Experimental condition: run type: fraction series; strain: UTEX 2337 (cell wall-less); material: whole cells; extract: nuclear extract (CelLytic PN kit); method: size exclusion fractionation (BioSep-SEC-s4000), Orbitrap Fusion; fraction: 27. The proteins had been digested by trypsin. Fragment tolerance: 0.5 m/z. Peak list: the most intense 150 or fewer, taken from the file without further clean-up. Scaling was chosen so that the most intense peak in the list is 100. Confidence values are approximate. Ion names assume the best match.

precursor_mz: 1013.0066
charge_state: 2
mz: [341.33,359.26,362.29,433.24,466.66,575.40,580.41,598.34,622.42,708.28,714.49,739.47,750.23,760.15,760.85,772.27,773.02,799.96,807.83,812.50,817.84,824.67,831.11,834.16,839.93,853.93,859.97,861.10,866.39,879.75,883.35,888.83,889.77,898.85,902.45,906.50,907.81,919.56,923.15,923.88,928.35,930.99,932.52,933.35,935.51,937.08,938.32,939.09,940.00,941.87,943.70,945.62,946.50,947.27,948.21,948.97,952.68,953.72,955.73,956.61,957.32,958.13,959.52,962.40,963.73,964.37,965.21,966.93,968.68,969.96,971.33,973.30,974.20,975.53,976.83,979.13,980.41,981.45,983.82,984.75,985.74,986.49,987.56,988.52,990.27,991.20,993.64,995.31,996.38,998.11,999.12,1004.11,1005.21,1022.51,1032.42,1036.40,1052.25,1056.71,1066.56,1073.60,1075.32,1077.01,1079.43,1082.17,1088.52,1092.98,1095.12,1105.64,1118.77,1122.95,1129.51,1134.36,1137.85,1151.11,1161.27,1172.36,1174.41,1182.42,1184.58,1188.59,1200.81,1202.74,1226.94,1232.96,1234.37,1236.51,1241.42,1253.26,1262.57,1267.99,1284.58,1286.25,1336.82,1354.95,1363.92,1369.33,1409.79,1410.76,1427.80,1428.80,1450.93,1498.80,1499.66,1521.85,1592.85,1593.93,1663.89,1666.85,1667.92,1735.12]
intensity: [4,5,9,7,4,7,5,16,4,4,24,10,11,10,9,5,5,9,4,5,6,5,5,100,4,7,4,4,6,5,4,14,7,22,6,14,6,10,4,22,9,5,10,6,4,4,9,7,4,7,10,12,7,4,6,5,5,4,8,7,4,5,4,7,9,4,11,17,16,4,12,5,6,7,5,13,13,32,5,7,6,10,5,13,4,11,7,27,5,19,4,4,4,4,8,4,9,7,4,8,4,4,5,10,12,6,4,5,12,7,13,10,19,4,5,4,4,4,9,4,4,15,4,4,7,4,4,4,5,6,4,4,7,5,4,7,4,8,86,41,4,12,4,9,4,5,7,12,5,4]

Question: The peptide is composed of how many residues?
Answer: Residue count: 21.

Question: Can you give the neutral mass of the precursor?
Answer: 2023.999 Da [(m/z − 1.00728) × 2].

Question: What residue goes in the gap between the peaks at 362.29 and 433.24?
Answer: Taking the difference yields 70.95, in agreement with alanine (A), residue mass 71.04.

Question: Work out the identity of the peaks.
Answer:
y4: 362.29
y5: 433.24
y7: 575.40
y11: 945.62
y12: 1073.60
y13: 1202.74
y15: 1427.80
y15^2: 714.49
y16: 1498.80
y16^2: 750.23
y18: 1666.85
y18^2: 834.16
y19^2: 898.85
b3: 359.26
b6: 598.34
b9: 952.68
b11: 1137.85
b14: 1450.93
b15: 1521.85
b16: 1592.85
b17: 1663.89
y13-18: 1184.58
y15-18: 1409.79
y15-17: 1410.76
b3-18: 341.33
b6-18: 580.41
b9-17: 935.51
y11 M+1: 946.50
y15 M+1: 1428.80
y16 M+1: 1499.66
b16 M+1: 1593.93
y18 M+1: 1667.92

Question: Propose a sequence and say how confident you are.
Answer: TKEPAAPQEQGQGQAAAAGSK (prob. 99%)

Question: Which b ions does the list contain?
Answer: b3, b6, b9, b11, b14, b15, b16 and b17.

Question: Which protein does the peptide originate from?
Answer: Uncharacterized protein (CHLRE_07g323450v5, A0A2K3DJ67), residues 487 to 507.

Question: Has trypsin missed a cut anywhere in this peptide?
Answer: The sequence shows 1: after K2.

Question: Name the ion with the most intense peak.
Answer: You are looking at y18^2 at m/z 834.16, which corresponds to the last 18 residues (PAAPQEQGQGQAAAAGSK), charge 2+.